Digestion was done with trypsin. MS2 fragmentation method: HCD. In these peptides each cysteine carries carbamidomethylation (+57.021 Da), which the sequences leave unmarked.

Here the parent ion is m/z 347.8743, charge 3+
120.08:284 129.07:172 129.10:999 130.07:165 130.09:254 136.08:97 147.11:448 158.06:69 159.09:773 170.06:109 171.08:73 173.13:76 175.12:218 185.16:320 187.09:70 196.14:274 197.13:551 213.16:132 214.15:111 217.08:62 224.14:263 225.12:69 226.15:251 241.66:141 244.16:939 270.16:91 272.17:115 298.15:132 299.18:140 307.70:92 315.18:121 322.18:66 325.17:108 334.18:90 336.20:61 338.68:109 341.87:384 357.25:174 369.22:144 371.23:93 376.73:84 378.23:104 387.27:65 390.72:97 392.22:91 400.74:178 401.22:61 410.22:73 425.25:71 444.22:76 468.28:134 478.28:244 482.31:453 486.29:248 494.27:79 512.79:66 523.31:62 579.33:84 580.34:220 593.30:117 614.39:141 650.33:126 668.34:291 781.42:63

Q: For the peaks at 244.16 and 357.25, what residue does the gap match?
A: The gap amounts to 113.09; the matching residue is leucine or isoleucine (L/I) at residue mass 113.08.

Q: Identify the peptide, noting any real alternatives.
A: QIWKELPK
Match probability: 0.99

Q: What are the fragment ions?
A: {"y1-H2O": 129.10, "y1-NH3": 130.09, "y1": 147.11, "imm(W)": 159.09, "a2": 214.15, "b2-H2O": 224.14, "b2-NH3": 225.12, "y2-H2O": 226.15, "y2": 244.16, "y5-NH3++": 299.18, "y5++": 307.70, "internal WK": 315.18, "b5-H2O++": 334.18, "parent-H2O+++": 341.87, "y3": 357.25, "b6-H2O++": 390.72, "y6-NH3++": 392.22, "y6++": 400.74, "b3-H2O": 410.22, "internal WKE": 444.22, "y4-H2O": 468.28, "y4": 486.29, "y5": 614.39, "b5-NH3": 668.34, "b6-NH3": 781.42}

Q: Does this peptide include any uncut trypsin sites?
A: Cleavage did not occur after K4; the total is 1.